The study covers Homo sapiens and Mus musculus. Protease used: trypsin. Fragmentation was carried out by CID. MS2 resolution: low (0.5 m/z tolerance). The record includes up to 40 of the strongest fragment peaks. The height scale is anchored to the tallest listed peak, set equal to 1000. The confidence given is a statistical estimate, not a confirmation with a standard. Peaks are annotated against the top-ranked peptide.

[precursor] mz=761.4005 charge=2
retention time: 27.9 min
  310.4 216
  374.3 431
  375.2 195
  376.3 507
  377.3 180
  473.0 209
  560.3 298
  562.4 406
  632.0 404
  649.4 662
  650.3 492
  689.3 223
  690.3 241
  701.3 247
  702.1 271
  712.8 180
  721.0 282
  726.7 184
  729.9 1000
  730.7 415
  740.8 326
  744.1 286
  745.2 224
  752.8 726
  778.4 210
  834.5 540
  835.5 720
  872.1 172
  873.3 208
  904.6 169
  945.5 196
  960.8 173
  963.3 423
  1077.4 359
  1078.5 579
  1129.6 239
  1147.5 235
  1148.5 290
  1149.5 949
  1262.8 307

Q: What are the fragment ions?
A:
parent-H2O++	752.8
y(3)	649.4
y(5)	834.5
y(1)	376.3
b(3)	374.3
y(2)	562.4
y(7)	1077.4
b(5)	560.3
y(8)	1148.5
b(10)-NH3	1129.6
b(8)	873.3
y(6)-NH3	945.5
y(1) 13C	377.3

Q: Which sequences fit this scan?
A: M(ox)LLADQGQSWK(tmt)
P(correct): 99%

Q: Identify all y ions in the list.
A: y1, y2, y3, y5, y7 and y8.

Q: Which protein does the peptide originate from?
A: Glutathione S-transferase P (GSTP1, P09211, Homo sapiens), residues 20 to 30 (shared; other genes: 3).

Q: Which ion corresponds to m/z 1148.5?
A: The ion at m/z 1148.5 is y(8), corresponding to the last 8 residues (ADQGQSWK), charge 1+.